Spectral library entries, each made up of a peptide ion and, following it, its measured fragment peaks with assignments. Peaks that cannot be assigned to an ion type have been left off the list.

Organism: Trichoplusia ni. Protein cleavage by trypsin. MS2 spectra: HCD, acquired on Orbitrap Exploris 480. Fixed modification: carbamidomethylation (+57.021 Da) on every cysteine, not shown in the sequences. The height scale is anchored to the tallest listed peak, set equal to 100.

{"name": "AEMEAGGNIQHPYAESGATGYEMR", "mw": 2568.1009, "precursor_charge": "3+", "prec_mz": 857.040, "moz": [173.093, 175.120, 201.088, 229.094, 233.097, 235.120, 243.081, 261.092, 300.132, 306.161, 314.119, 332.129, 342.180, 413.217, 433.176, 461.172, 598.268, 655.292, 716.320, 756.339, 775.841, 784.849, 827.379, 839.872, 840.367, 884.396, 962.445, 971.430, 990.952, 991.455, 1010.950, 1011.459, 1019.464, 1046.476, 1054.983, 1100.474, 1110.496, 1110.998, 1119.502, 1120.006, 1171.511, 1185.026, 1334.574, 1413.621, 1431.629, 1568.690, 1696.751], "intensity": [34, 5, 74, 5, 19, 4, 5, 28, 3, 11, 3, 26, 6, 4, 3, 7, 3, 9, 5, 10, 10, 11, 4, 3, 5, 11, 3, 18, 6, 8, 3, 6, 27, 6, 31, 12, 5, 9, 14, 21, 13, 9, 10, 3, 100, 17, 4], "ion": ["a2", "y1", "b2", "int GGN", "int EM-CO", "int HP", "int EM-H2O", "int EM", "int AGGN", "y2", "b3-H2O", "b3", "int GGNI", "int GNIQ", "a4", "b4", "y4", "y5", "y13(2+)", "y6", "y14-H2O(2+)", "y14(2+)", "y7", "y15-H2O(2+)", "y15-NH3(2+)", "y8", "y17(2+)", "y9", "y18(2+)", "y18(2+)+i", "y19-NH3(2+)", "y19-NH3(2+)+i", "y19(2+)", "y20-NH3(2+)", "y20(2+)", "y10", "y21-H2O(2+)", "y21-NH3(2+)", "y21(2+)", "y21(2+)+i", "y11", "y22(2+)", "y12", "y13-H2O", "y13", "y14", "y15"]}
Estimated confidence: firm

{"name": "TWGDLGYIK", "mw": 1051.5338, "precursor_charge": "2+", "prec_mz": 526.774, "moz": [129.103, 130.087, 136.077, 147.114, 159.093, 221.094, 242.188, 260.141, 260.198, 270.126, 286.142, 288.136, 334.178, 343.163, 423.262, 449.207, 467.739, 480.285, 593.370, 708.397, 747.414, 765.419, 951.500], "intensity": [11, 8, 12, 15, 19, 3, 3, 98, 21, 3, 6, 19, 11, 10, 9, 3, 16, 16, 31, 7, 2, 100, 9], "ion": ["y1-H2O", "y1-NH3", "Y immonium", "y1", "W immonium", "int GY", "y2-H2O", "a2", "y2", "b2-H2O", "int GDL", "b2", "int LGY", "int GDLG", "y3", "int DLGY", "y8-NH3(2+)", "y4", "y5", "y6", "y7-H2O", "y7", "y8"]}
Estimated confidence: firm